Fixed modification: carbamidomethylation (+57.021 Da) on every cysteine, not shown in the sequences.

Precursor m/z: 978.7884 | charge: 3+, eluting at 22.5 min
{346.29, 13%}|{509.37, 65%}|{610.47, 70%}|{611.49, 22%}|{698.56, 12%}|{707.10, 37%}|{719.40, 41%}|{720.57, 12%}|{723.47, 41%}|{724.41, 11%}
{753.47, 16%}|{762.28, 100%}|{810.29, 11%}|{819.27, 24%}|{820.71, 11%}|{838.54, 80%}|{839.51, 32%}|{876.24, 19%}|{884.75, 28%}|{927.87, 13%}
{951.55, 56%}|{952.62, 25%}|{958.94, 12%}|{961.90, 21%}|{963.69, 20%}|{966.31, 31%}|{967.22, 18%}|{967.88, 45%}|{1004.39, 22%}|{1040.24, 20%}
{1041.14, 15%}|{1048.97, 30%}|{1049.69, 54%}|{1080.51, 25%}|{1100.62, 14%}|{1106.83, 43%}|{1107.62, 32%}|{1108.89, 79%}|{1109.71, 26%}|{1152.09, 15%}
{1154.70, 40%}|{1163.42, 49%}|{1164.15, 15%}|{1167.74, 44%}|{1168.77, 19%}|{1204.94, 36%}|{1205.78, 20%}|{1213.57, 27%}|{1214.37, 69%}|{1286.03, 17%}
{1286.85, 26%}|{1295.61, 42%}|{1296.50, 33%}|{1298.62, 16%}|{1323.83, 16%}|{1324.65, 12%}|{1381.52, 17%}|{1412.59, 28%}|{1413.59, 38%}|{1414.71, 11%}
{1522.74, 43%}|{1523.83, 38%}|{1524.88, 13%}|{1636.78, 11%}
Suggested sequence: unknown

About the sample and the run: The sample was taken from Homo sapiens. Experimental condition: strain: HEK293T; material: Flag-immunopurified G6PD from cells; genotype: G6PD site-specific acetyl-lysine K408; extract: in-gel trypsin digest of G6PD band. Protein digestion was performed with trypsin. These are CID spectra acquired on LTQ Orbitrap. The fragment scans are low resolution (about ±0.5 m/z).